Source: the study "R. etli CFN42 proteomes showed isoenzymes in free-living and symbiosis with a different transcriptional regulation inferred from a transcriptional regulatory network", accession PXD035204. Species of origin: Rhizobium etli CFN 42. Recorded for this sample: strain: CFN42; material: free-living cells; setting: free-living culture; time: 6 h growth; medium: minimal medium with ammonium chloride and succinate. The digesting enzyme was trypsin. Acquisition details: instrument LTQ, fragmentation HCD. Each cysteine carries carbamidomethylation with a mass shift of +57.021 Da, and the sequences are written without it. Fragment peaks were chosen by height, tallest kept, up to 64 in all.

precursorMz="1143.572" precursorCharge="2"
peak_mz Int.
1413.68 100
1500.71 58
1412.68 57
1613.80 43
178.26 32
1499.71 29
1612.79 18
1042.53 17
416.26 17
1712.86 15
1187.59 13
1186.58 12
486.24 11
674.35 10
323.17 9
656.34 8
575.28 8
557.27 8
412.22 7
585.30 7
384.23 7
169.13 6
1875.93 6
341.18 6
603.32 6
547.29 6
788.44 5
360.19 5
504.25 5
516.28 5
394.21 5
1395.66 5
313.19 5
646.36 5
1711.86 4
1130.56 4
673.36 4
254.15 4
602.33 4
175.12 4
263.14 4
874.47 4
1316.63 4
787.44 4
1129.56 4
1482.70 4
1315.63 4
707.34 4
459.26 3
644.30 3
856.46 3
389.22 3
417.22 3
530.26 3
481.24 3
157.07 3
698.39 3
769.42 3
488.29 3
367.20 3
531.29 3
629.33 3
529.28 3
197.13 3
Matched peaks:
y1 +R	175.12
y3 +QL	416.26
y4 +D	531.29
y5 +A	602.33
y6 +A	673.36
y10	1042.53
y11 +S	1129.56
y12 +G	1186.58
y13 +E	1315.63
y14 +P	1412.68
y15 +S	1499.71
y16 +L	1612.79
y17 +V	1711.86
b5	412.22
b6 +Y	575.28
b7 +V	674.35
b8 +L	787.44
b9 +S	874.47
b17	1613.80
y5-17	585.30
y14-17	1395.66
y15-17	1482.70
b5-18	394.21
b6-18	557.27
b7-18	656.34
b8-18	769.42
b9-18	856.46
a5	384.23
a6	547.29
a7	646.36
int PV-28	169.13
int PV	197.13
int GPV	254.15
int VY	263.14
int SGPV	341.18
int PVY	360.19
int GPVY	417.22
int PVYV	459.26
y11+i	1130.56
y12+i	1187.59
y13+i	1316.63
Candidate: ASGPVYVLSPEGSPNSAAADQLR (confidence 99%)
Mods: none
Formula: C98H156N28O35
Explained intensity: 56%
Protein match: Pilus assembly protein (cpaD, Q2KDQ6)
Neutral mass: 2285.129 Da
Order not fixed by the main ion series: A1-V5, P14-A17, Q21-L22